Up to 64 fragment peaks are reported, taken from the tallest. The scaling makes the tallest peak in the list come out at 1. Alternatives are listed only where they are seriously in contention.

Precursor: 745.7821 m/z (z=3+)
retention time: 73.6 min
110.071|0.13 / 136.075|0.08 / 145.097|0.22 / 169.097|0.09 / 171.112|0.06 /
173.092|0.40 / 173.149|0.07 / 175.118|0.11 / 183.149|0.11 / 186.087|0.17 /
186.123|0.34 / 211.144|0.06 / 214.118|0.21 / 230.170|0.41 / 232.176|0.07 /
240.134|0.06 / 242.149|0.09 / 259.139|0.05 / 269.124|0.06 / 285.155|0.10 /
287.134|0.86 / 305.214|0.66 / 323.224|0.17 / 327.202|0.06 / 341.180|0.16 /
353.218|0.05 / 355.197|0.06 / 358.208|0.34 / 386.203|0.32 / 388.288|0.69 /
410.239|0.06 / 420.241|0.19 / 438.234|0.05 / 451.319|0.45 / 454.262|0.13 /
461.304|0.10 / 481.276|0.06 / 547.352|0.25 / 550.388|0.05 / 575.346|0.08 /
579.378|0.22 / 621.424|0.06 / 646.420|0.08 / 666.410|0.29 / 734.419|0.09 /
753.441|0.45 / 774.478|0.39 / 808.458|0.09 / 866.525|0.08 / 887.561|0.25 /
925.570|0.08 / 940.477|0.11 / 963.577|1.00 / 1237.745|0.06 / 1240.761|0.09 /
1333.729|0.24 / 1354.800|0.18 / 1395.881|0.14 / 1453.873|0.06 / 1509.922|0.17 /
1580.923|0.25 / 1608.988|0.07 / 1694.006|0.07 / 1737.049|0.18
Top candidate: TANVLGAVNK[TMTpro]PLSSAGK[TMTpro] (high)
Precursor error: +0.0 ppm; Intensity explained: 62%; Cleavages seen: 13 of 16; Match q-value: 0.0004; Neutral mass: 2234.324 Da; Stretches of unproven order: T1-A2, G6-A7, A15-G16
Fragment assignments:
mz,ion
145.097,a2
171.112,int LG
173.092,b2
183.149,int PL-CO
186.087,int AN
186.123,int NV-CO
211.144,int PL
214.118,int NV
242.149,int LGA
259.139,a3
269.124,b3-H2O
285.155,int ANV
287.134,b3
305.214,whole tag
327.202,int NVL
358.208,a4
386.203,b4
451.319,y1
481.276,b5-H2O
547.352,int NK[TMTpro]
579.378,y3
646.420,int VNK[TMTpro]
666.410,y4
753.441,y5
866.525,y6
925.570,y13^2
963.577,y7
1395.881,y8
1509.922,y9
1608.988,y10
1737.049,y12

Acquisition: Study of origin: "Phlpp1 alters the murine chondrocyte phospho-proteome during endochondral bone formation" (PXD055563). Taxonomy: Mus musculus. Sample details: material: chondrocytes; extract: total protein (unenriched); fraction: 01. The digestion used trypsin. Source instrument: Orbitrap Fusion Lumos.